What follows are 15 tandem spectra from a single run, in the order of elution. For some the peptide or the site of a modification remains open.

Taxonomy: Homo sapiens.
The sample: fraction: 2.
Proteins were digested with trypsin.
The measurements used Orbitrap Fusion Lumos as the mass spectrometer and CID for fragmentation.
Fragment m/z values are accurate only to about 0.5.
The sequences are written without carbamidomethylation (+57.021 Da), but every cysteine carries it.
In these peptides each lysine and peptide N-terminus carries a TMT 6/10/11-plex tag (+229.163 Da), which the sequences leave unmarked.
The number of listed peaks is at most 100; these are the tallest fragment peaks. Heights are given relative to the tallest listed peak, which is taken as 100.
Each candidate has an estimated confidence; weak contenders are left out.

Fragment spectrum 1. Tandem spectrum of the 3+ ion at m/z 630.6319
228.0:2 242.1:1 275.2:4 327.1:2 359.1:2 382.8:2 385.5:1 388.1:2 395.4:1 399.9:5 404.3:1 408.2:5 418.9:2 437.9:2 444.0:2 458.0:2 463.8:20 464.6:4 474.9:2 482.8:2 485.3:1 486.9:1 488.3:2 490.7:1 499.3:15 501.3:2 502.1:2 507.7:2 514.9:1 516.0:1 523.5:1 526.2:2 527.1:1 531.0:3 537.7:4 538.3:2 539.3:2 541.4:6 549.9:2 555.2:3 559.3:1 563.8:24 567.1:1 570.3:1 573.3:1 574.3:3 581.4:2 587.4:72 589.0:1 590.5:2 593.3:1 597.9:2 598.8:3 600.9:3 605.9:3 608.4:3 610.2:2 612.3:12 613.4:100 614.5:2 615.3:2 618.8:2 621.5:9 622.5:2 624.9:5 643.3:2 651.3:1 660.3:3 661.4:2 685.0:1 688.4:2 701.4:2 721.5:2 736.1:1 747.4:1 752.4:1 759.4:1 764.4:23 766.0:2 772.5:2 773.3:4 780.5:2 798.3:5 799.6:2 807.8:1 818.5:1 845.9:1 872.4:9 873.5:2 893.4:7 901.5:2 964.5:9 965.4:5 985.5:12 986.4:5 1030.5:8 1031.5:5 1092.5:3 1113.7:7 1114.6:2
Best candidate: DSAASHQAEPEAYER
Estimated confidence: near certain, 99%
Theoretical neutral mass: 1888.8754 Da
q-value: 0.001
From protein: Inactive tyrosine-protein kinase PRAG1 (PRAG1, Q86YV5)
Order taken from the database: S2-A4, E11-R15
Ions assigned: 382.8 is y6 2+ | 463.8 is b7 2+ | 499.3 is b8 2+ | 563.8 is b9 2+ | 574.3 is b4 | 612.3 is b10 2+ | 615.3 is y10 2+ | 643.3 is b5-H2O | 764.4 is y6 | 773.3 is y14 2+ | 798.3 is b6 | 893.4 is y7 | 964.5 is y8 | 965.4 is y8 isotope | 1092.5 is y9

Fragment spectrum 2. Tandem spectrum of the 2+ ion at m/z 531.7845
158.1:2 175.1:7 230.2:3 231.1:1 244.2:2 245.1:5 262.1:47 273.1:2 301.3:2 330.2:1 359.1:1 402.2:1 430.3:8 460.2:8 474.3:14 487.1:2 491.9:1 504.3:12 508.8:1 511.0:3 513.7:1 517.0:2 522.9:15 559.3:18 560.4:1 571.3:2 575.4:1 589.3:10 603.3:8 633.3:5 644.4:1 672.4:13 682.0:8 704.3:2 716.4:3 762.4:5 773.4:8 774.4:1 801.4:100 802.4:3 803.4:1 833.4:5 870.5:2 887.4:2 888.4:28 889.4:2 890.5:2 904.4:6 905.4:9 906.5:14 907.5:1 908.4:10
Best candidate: AEEIESR
Estimated confidence: toss-up, 60%
Runners-up: AEELESR - long shot, 35%
Mass alone cannot separate the I and L versions.
Ions assigned under the best match: 158.1 is y1-NH3 | 175.1 is y1 | 245.1 is y2-NH3 | 262.1 is y2 | 430.3 is b2 | 504.3 is y4 | 522.9 is prec-H2O 2+ | 559.3 is b3 | 560.4 is b3 isotope | 633.3 is y5 | 672.4 is b4 | 762.4 is y6 | 773.4 is a5 | 801.4 is b5 | 802.4 is b5 isotope | 888.4 is b6 | 889.4 is b6 isotope

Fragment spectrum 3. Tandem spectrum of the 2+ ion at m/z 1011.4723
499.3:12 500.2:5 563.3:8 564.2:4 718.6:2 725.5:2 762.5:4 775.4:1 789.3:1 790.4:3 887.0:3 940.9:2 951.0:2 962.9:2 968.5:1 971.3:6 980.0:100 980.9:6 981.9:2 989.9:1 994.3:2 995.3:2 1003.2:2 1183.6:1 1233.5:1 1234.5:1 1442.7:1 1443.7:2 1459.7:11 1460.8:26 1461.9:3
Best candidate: M(ox)ADPESNQEAVNSSAAR
Estimated confidence: toss-up, 60%
Ions assigned: 563.3 is b3 | 1459.7 is y14

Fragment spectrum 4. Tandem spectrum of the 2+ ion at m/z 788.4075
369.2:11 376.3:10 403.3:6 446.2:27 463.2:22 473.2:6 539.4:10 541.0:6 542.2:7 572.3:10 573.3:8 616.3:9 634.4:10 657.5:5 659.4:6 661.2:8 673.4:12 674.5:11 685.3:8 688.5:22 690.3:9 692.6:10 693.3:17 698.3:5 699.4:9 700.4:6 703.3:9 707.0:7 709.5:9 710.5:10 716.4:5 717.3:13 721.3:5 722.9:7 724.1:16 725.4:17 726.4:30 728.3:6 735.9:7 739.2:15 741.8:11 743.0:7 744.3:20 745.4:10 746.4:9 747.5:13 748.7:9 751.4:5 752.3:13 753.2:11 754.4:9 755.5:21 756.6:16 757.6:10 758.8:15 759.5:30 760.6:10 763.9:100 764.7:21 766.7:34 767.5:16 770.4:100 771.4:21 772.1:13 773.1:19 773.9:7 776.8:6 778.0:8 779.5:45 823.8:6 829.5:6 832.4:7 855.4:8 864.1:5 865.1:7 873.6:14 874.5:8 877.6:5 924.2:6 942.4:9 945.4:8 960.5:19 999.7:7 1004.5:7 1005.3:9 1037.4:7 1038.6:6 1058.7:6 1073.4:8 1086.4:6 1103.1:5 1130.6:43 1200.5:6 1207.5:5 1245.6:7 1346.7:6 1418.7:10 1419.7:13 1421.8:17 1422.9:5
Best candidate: TDGLSSCSYK
Estimated confidence: very likely, 90%
Theoretical neutral mass: 1574.8016 Da
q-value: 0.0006
From protein: Beta-1,4-galactosyltransferase 4 (B4GALT4, O60513)
Order taken from the database: G3-L4, S6-S8
Ions assigned: 376.3 is y1 | 446.2 is b2 | 539.4 is y2 | 616.3 is b4 | 685.3 is b5-H2O | 703.3 is b5 | 779.5 is prec-H2O 2+ | 855.4 is y5-H2O | 873.6 is y5 | 874.5 is y5 isotope | 960.5 is y6 | 1037.4 is b8 | 1130.6 is y8 | 1200.5 is b9 | 1245.6 is y9

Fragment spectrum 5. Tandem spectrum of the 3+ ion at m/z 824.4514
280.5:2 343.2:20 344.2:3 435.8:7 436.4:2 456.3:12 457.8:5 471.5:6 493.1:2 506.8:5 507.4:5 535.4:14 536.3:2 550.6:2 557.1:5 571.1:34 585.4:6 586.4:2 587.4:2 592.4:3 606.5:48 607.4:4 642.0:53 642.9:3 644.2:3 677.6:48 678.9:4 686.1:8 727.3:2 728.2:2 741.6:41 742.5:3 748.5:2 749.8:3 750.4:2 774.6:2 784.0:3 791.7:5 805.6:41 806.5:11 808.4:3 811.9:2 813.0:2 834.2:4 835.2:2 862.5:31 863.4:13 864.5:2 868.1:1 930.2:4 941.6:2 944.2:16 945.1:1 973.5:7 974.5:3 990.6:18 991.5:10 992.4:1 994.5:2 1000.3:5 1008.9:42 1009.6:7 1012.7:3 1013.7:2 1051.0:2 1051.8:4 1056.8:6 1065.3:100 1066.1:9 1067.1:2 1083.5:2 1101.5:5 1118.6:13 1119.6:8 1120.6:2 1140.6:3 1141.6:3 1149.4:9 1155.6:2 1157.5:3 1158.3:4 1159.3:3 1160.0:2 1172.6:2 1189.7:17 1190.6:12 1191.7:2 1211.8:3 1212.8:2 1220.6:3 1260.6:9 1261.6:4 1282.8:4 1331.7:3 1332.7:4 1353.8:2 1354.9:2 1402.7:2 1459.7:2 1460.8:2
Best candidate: KGPEAAGAAAAQQGGYEIPAR
Estimated confidence: near certain, 99%
Theoretical neutral mass: 2470.3334 Da
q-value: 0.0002
From protein: Kinesin light chain 3 (KLC3, Q6P597)
Order taken from the database: K1-A5, P19-A20
Ions assigned: 343.2 is y3 | 456.3 is y4 | 471.5 is b5 2+ | 535.4 is b7 2+ | 571.1 is b8 2+ | 585.4 is y5 | 586.4 is y5 isotope | 606.5 is b9 2+ | 642.0 is b10 2+ | 677.6 is b11 2+ | 741.6 is b3 or b12 2+ | 748.5 is y6 | 805.6 is b13 2+ | 834.2 is b14 2+ | 862.5 is y8 | 863.4 is y8 isotope | 941.6 is b5 | 944.2 is b16 2+ | 973.5 is y9-NH3 | 974.5 is y9-NH3 isotope | 990.6 is y9 | 991.5 is y9 isotope | 1008.9 is b17 2+ | 1012.7 is b6 | 1013.7 is b6 isotope | 1051.8 is b7-H2O | 1065.3 is b18 2+ | 1101.5 is y10-NH3 | 1118.6 is y10 | 1119.6 is y10 isotope | 1149.4 is b20 2+ | 1189.7 is y11 | 1190.6 is y11 isotope | 1211.8 is b9 | 1212.8 is b9 isotope | 1260.6 is y12 | 1261.6 is y12 isotope | 1282.8 is b10 | 1331.7 is y13 | 1353.8 is b11 | 1354.9 is b11 isotope | 1402.7 is y14

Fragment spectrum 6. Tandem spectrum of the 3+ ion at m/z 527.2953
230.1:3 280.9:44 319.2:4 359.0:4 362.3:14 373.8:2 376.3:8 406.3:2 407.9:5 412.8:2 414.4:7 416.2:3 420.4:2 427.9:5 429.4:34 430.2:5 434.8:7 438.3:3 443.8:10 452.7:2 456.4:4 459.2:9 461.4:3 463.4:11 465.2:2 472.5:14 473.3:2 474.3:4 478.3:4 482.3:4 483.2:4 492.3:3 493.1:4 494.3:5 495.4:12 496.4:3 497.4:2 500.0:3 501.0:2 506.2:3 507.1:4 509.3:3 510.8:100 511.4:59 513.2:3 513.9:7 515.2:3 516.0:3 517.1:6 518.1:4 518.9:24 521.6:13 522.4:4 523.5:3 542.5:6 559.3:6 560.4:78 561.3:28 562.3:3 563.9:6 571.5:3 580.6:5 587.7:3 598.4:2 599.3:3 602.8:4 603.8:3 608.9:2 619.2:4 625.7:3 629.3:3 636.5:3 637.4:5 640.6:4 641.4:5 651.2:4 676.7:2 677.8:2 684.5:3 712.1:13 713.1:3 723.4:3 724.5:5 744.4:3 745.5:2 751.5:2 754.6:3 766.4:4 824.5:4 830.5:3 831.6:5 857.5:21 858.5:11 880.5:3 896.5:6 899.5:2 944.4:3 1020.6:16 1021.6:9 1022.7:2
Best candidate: SNPTDIYPSK
Estimated confidence: near certain, 99%
Theoretical neutral mass: 1578.8659 Da
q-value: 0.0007
From protein: Tuberin (TSC2, P49815)
Order taken from the database: S1-T4
Ions assigned: 280.9 is y3 2+ | 362.3 is y4 2+ | 376.3 is y1 | 429.4 is b6 2+ | 463.4 is y2 | 510.8 is b7 2+ | 521.6 is prec-H2O 3+ | 560.4 is y3 | 561.3 is y3 isotope | 629.3 is b4 | 723.4 is y4 | 744.4 is b5 | 857.5 is b6 | 858.5 is b6 isotope | 1020.6 is b7 | 1021.6 is b7 isotope

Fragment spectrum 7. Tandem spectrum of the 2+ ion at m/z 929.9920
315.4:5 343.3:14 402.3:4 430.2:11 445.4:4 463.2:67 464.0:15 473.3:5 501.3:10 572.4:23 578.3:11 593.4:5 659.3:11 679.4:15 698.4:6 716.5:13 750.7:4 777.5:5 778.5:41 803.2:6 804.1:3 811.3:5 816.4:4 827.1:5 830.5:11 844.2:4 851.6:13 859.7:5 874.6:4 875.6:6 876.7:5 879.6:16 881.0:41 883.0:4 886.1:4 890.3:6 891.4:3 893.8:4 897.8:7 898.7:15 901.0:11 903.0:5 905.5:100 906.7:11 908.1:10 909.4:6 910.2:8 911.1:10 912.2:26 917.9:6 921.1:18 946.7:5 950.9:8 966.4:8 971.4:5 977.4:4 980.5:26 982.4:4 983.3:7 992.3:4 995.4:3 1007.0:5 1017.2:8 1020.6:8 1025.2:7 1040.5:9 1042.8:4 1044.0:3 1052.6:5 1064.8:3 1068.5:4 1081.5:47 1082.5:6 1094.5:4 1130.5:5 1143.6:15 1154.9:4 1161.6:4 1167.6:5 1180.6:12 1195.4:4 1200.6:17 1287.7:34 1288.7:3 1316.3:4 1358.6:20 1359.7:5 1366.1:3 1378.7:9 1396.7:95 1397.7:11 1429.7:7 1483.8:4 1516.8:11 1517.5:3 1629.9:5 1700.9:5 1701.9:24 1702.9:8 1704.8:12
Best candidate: LSAASGYSDVTDSK
Estimated confidence: near certain, 99%
Theoretical neutral mass: 1857.9726 Da
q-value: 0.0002
From protein: Putative postmeiotic segregation increased 2-like protein 11 (PMS2P11, Q13670)
Order taken from the database: none
Ions assigned: 315.4 is a1 | 343.3 is b1 | 402.3 is a2 | 430.2 is b2 | 445.4 is y2-H2O | 463.2 is y2 | 473.3 is a3 | 501.3 is b3 | 572.4 is b4 | 578.3 is y3 | 659.3 is b5 | 679.4 is y4 | 698.4 is b6-H2O | 716.5 is b6 | 778.5 is y5 | 879.6 is b7 | 921.1 is prec-H2O 2+ | 966.4 is b8 | 980.5 is y7 | 1081.5 is b9 | 1082.5 is b9 isotope | 1143.6 is y8 | 1180.6 is b10 | 1200.6 is y9 | 1287.7 is y10 | 1288.7 is y10 isotope | 1358.6 is y11 | 1359.7 is y11 isotope | 1378.7 is b12-H2O | 1396.7 is b12 | 1397.7 is b12 isotope | 1429.7 is y12 | 1483.8 is b13 | 1516.8 is y13

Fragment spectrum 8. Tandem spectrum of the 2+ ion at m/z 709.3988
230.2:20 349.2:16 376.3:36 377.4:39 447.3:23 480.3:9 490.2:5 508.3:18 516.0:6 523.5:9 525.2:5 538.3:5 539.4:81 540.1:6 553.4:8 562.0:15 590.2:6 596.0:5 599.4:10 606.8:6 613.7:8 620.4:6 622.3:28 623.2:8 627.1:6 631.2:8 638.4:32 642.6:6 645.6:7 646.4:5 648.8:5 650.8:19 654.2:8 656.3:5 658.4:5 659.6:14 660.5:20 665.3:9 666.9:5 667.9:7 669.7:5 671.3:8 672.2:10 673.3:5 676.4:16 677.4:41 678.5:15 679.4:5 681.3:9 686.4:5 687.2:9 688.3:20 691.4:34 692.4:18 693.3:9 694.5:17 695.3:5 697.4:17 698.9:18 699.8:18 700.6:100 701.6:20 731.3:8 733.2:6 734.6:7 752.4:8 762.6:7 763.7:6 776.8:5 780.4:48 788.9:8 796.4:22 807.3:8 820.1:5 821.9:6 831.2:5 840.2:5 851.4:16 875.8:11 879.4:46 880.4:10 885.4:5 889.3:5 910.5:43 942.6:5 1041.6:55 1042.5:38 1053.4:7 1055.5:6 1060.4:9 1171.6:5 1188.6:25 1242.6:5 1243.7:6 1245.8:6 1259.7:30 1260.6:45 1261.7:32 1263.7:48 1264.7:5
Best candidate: FMNSAVYK
Estimated confidence: near certain, 99%
Theoretical neutral mass: 1416.7841 Da
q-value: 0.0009
From protein: Regulator of G-protein signaling 20 (RGS20, O76081)
Order taken from the database: S4-A5
Ions assigned: 349.2 is a1 | 376.3 is y1 | 377.4 is b1 | 480.3 is a2 | 490.2 is b2-H2O | 508.3 is b2 | 539.4 is y2 | 620.4 is y3-H2O | 622.3 is b3 | 623.2 is b3 isotope | 638.4 is y3 | 691.4 is b4-H2O | 700.6 is prec-H2O 2+ | 752.4 is a5 | 780.4 is b5 | 796.4 is y5 | 851.4 is a6 | 879.4 is b6 | 880.4 is b6 isotope | 910.5 is y6 | 1041.6 is y7

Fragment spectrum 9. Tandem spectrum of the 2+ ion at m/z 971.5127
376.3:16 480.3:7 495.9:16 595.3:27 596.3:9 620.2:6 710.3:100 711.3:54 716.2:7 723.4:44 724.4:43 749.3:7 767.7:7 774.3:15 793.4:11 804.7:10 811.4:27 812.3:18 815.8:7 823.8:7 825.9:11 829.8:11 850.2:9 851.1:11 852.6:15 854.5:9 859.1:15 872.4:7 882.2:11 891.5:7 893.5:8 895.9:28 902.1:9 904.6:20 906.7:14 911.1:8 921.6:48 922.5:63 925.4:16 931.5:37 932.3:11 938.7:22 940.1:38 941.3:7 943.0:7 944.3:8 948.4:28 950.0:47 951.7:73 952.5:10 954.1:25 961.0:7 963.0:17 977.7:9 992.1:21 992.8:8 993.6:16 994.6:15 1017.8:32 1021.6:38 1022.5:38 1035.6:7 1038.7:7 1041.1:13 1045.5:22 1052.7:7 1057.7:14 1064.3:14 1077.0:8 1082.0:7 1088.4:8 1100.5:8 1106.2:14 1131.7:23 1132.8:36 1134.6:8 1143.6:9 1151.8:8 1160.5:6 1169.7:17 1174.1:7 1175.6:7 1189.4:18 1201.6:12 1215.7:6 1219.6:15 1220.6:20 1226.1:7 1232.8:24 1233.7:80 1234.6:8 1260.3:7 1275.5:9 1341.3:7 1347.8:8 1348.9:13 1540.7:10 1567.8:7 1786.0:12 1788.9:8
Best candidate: YSDDTPLPTPSYK
Estimated confidence: near certain, 99%
Theoretical neutral mass: 1941.0137 Da
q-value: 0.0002
From protein: Pre-mRNA-splicing factor ATP-dependent RNA helicase PRP16 (DHX38, Q92620)
Order taken from the database: Y1-S2, P6-L7, P8-T9, P10-Y12
Ions assigned: 376.3 is y1 | 480.3 is b2 | 595.3 is b3 | 596.3 is b3 isotope | 710.3 is b4 | 711.3 is b4 isotope | 723.4 is y4 | 793.4 is b5-H2O | 811.4 is b5 | 812.3 is b5 isotope | 921.6 is y6 | 993.6 is a7 | 1021.6 is b7 | 1100.5 is b8-H2O | 1131.7 is y8 | 1201.6 is b9-H2O | 1215.7 is y9-NH3 | 1219.6 is b9 | 1232.8 is y9 | 1347.8 is y10

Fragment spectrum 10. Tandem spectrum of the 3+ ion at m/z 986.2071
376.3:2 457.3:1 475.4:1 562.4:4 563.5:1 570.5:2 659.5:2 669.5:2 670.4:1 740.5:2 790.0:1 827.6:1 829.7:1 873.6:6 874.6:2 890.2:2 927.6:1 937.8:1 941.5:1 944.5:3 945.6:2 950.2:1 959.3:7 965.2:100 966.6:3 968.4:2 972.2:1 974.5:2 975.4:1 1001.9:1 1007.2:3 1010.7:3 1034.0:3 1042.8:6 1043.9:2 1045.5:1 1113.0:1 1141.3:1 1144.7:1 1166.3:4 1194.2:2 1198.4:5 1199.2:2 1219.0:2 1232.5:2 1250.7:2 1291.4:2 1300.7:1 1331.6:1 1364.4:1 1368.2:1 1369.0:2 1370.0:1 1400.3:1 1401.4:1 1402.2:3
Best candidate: GAVLVCDM(ox)SSNFLSKPVDVSK
Estimated confidence: near certain, 99%
Theoretical neutral mass: 2955.6018 Da
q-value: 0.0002
From protein: Phosphoserine aminotransferase (PSAT1, Q9Y617)
Order taken from the database: G1-L4, C6-D7, M8-K15, P16-D18, V19-S20
Ions assigned: 376.3 is y1 | 562.4 is y3 | 563.5 is y3 isotope | 570.5 is b4 | 669.5 is b5 | 670.4 is b5 isotope | 873.6 is y6 | 874.6 is y6 isotope | 944.5 is b7 | 945.6 is b7 isotope | 1007.2 is y14 2+ | 1042.8 is b15 2+ | 1198.4 is b18 2+

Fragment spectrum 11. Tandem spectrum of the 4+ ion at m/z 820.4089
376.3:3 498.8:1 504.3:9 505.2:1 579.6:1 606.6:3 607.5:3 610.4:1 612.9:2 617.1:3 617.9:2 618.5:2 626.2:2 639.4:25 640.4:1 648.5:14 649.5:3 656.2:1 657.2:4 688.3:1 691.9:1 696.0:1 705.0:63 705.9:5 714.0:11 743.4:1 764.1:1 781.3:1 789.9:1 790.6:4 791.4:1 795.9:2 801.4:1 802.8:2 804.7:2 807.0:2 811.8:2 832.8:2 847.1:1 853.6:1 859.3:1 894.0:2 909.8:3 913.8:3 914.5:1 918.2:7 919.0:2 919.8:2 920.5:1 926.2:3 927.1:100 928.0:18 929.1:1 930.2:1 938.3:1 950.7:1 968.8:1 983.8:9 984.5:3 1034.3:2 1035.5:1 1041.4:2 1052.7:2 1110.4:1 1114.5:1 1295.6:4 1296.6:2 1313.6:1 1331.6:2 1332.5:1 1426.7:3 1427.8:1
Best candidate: TFTTNDSDTTIPMDESLQFNSSLQK
Estimated confidence: very likely, 90%
Theoretical neutral mass: 3277.6066 Da
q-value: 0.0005
From protein: Golgi SNAP receptor complex member 2 (GOSR2, O14653)
Order taken from the database: T1-T10, P12-S22
Ions assigned: 376.3 is y1 | 504.3 is y2 | 505.2 is y2 isotope | 648.5 is b10-H2O 2+ | 705.0 is b11-H2O 2+ | 714.0 is b11 2+ | 918.2 is y14-H2O 2+ | 927.1 is y14 2+ | 983.8 is y15 2+ | 984.5 is b16-H2O 2+ | 1295.6 is b10-H2O | 1331.6 is b22 2+ | 1426.7 is b11 | 1427.8 is b11 isotope

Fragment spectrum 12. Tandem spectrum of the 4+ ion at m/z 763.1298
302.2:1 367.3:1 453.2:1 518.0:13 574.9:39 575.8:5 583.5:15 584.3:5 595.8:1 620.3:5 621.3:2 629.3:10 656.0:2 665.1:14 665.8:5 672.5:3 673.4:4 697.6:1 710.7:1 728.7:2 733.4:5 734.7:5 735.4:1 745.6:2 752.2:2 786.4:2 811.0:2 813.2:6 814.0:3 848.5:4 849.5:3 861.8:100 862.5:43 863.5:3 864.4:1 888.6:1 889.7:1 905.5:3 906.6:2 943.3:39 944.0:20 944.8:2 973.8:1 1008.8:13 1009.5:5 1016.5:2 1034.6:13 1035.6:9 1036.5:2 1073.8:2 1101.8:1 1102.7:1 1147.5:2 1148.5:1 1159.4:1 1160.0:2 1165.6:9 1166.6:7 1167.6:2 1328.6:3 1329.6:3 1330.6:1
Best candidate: YQVLDGEMYPPSVEEAPVLMHYPR
Estimated confidence: very likely, 90%
Theoretical neutral mass: 3048.4928 Da
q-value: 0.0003
From protein: Prostaglandin G/H synthase 1 (PTGS1, P23219)
Order taken from the database: Y1-V3, P11-R24
Ions assigned: 518.0 is b7 2+ | 574.9 is y15 3+ | 583.5 is b8 2+ | 620.3 is b3 | 621.3 is b3 isotope | 629.3 is y16 3+ | 665.1 is b9 2+ | 733.4 is b4 | 813.2 is y14 2+ | 848.5 is b5 | 861.8 is y15 2+ | 905.5 is b6 | 943.3 is y16 2+ | 1008.8 is y17 2+ | 1034.6 is b7 | 1035.6 is b7 isotope | 1165.6 is b8 | 1166.6 is b8 isotope | 1328.6 is b9 | 1329.6 is b9 isotope

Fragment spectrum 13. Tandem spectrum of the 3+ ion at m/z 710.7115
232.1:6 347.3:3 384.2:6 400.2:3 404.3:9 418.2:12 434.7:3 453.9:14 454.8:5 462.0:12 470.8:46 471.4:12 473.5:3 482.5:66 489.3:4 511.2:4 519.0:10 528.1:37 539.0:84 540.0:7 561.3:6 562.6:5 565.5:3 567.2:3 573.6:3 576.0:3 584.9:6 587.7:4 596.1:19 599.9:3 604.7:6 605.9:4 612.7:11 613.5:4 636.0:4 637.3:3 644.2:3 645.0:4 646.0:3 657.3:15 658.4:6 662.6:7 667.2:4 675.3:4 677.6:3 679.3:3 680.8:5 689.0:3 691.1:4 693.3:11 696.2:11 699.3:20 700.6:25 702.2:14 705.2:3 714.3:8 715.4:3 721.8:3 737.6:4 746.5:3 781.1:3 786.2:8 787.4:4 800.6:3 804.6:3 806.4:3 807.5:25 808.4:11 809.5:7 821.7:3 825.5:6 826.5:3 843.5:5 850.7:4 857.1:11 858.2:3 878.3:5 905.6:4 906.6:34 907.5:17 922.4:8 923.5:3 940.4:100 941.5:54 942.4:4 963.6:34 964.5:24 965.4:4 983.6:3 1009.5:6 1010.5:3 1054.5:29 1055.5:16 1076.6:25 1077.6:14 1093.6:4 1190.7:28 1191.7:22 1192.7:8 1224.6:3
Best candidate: MSIFVVGINPEGPAAADGR
Estimated confidence: near certain, 99%
Theoretical neutral mass: 2129.1142 Da
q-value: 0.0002
From protein: InaD-like protein (PATJ, Q8NI35)
Order taken from the database: M1-I3, F4-V5, P13-A14, G18-R19
Ions assigned: 232.1 is y2 | 347.3 is y3 | 400.2 is y4-H2O | 404.3 is b5 2+ | 418.2 is y4 | 453.9 is b6 2+ | 462.0 is y10-H2O 2+ | 470.8 is y10 2+ | 482.5 is b7 2+ | 489.3 is y5 | 528.1 is y11 2+ | 539.0 is b8 2+ | 561.3 is b3 | 596.1 is b9 2+ | 612.7 is y13 2+ | 657.3 is y7 | 658.4 is y7 isotope | 714.3 is y8 | 715.4 is y8 isotope | 807.5 is b5 | 808.4 is b5 isotope | 843.5 is y9 | 857.1 is b15 2+ | 906.6 is b6 | 907.5 is b6 isotope | 922.4 is y10-H2O | 923.5 is y10-H2O isotope | 940.4 is y10 | 941.5 is y10 isotope | 963.6 is b7 | 964.5 is b7 isotope | 1054.5 is y11 | 1055.5 is y11 isotope | 1076.6 is b8 | 1077.6 is b8 isotope | 1190.7 is b9 | 1191.7 is b9 isotope | 1224.6 is y13

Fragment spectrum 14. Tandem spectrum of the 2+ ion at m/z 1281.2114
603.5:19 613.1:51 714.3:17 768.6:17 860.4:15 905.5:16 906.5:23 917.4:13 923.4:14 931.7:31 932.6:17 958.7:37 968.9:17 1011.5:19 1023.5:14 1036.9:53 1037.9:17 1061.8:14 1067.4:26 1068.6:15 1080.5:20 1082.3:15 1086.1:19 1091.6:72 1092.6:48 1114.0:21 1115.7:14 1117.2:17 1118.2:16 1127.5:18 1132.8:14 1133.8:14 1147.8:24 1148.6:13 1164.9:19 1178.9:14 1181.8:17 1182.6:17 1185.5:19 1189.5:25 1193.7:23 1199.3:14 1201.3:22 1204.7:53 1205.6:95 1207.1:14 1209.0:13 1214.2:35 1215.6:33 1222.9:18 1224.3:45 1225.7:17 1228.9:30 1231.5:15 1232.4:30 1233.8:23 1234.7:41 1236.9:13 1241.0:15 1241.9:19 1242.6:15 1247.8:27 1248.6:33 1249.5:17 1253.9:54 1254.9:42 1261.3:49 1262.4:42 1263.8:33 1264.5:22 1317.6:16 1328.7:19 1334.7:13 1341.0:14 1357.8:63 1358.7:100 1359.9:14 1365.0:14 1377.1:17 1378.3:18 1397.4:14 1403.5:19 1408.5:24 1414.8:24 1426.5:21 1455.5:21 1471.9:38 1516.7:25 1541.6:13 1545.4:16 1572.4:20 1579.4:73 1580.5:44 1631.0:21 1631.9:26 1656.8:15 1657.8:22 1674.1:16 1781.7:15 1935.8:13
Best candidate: AAPCIYWLPLTDSQIVQK
Estimated confidence: very likely, 90%
Theoretical neutral mass: 2560.4129 Da
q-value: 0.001
From protein: Apoptotic chromatin condensation inducer in the nucleus (ACIN1, Q9UKV3)
Order taken from the database: A1-Y6, P9-L10, T11-D12, S13-I15, V16-K18
Ions assigned: 603.5 is y3 | 905.5 is b6 | 931.7 is y6 | 932.6 is y6 isotope | 1091.6 is b7 | 1092.6 is b7 isotope | 1147.8 is y8 | 1148.6 is y8 isotope | 1204.7 is b8 | 1357.8 is y10 | 1414.8 is b10 | 1631.0 is b12 | 1631.9 is b12 isotope | 1656.8 is y12

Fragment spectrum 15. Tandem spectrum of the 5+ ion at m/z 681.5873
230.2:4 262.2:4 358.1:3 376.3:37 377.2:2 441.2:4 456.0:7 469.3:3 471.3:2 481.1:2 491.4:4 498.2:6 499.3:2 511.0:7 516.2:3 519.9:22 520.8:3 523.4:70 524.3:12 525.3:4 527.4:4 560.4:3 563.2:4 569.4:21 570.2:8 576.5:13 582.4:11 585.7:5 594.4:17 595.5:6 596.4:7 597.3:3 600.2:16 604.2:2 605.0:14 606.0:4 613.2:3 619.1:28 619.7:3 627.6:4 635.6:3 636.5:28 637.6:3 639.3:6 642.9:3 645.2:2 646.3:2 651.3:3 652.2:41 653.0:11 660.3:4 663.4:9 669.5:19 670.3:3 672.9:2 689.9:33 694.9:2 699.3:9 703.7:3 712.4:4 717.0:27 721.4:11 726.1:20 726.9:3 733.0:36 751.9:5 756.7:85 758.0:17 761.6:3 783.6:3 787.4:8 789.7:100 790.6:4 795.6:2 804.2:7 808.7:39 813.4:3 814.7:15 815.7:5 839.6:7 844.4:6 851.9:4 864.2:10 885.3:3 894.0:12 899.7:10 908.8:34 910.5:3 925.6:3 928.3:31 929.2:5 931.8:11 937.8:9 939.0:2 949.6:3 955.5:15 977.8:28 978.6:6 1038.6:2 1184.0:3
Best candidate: KPLLPYTPGSDVAGVIEAVGDNASAFK
Estimated confidence: near certain, 99%
Theoretical neutral mass: 3402.9007 Da
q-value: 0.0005
From protein: Quinone oxidoreductase (CRYZ, Q08257)
Order taken from the database: K1-T7, P8-D11, G20-S24
Ions assigned: 376.3 is y1 | 377.2 is y1 isotope | 519.9 is y8 2+ | 523.4 is y2 | 524.3 is y2 isotope | 569.4 is y9 2+ | 594.4 is y3 | 595.5 is y3 isotope | 605.0 is y10 2+ | 636.5 is b7 2+ | 663.4 is y4-H2O | 669.5 is y11 2+ | 726.1 is y12 2+ | 814.7 is b11 2+ | 839.6 is y15 2+ | 864.2 is b12 2+ | 899.7 is b13 2+ | 928.3 is b14 2+ | 977.8 is b15 2+ | 1038.6 is y8